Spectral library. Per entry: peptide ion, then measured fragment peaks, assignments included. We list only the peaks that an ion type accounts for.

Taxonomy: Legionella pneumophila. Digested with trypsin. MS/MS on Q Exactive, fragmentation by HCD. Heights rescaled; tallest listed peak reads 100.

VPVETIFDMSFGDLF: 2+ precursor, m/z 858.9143
[
120.081(100) imm(F)
166.086(24) y1
197.128(14) b2
207.113(12) internal-SF-CO
235.108(11) internal-SF
279.170(24) y2
320.124(38) internal-FGD
326.171(27) internal-PVE
407.155(17) internal-SFGD
427.218(16) internal-PVET
433.207(11) y4-H2O
526.287(12) b5
540.303(13) internal-PVETI
621.361(10) b6-H2O
639.371(19) b6
687.371(11) internal-PVETIF
786.439(9) b7
901.466(38) b8
1032.507(12) b9
1101.529(44) b10-H2O
1438.653(11) b13
]
ID confidence: secure, 98%

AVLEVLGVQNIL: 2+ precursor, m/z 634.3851
[
102.055(32) imm(E)
132.102(43) y1
143.118(64) a2
171.113(100) b2
284.197(51) b3
342.202(38) y3-NH3
413.239(81) b4
512.305(50) b5
569.329(29) y5-NH3
682.413(52) b7
]
ID confidence: secure, 99%